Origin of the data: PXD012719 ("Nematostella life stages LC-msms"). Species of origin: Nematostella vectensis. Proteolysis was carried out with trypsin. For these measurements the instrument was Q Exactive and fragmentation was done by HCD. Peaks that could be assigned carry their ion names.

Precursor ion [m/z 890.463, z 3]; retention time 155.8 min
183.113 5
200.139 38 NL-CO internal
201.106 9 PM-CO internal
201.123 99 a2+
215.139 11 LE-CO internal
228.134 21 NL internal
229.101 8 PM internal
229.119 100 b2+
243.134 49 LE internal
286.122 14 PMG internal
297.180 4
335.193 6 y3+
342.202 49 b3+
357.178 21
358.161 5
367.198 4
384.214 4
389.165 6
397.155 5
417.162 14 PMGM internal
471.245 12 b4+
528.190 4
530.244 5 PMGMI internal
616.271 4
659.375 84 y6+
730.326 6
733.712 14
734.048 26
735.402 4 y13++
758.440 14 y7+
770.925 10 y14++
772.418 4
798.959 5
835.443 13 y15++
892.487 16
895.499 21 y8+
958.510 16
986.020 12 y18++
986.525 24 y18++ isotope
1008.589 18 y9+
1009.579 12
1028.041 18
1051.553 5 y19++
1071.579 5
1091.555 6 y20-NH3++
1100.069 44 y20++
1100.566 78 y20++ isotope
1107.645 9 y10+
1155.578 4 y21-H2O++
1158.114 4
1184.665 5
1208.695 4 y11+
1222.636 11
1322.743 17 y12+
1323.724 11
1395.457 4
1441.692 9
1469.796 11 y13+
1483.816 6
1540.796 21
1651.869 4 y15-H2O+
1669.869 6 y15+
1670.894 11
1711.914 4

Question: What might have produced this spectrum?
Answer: DILEPMGMIEAFNTVIHVPNLSTK, 0.99

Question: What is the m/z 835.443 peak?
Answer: That peak, m/z 835.443, is y15++: the last 15 residues (EAFNTVIHVPNLSTK), charge 2+.

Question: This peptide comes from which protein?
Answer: Vesicle-fusing ATPase (NEMVEDRAFT_v1g171134, A7SJ74), residues 649 to 672.